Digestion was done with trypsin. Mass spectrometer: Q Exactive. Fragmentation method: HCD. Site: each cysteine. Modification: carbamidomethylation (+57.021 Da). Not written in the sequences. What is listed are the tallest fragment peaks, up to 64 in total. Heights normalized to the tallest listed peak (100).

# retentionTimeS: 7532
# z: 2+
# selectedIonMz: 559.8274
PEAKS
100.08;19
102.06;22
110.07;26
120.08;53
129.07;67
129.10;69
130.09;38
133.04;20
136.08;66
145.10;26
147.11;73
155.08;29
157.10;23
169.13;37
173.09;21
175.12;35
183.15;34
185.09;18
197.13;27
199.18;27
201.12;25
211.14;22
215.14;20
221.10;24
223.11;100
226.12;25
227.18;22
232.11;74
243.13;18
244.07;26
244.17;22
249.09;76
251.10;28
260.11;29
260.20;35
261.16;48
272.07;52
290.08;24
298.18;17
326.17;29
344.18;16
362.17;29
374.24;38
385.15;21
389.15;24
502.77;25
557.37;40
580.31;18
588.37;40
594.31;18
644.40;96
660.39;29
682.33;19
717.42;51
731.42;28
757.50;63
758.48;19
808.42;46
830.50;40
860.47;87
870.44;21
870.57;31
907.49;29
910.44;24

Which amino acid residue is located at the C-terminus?
Residue: lysine (K).

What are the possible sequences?
* M(ox)TLISPSILK, probability 99%

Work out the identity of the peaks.
147.11 y1, 260.20 y2, 557.37 y5, 644.40 y6, 870.57 y8, 249.09 b2, 362.17 b3, 129.10 y1-H2O, 130.09 y1-NH3, 185.09 b2-CH4SO, 298.18 b3-CH4SO, 221.10 a2

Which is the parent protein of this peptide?
Lysine-specific demethylase 4B (kdm4b, Q1LUQ0, Danio rerio), residues 323 to 332 (shared; other genes: 4).

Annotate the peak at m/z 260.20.
m/z 260.20 is labelled y2, which refers to the last 2 residues (LK), charge 1+.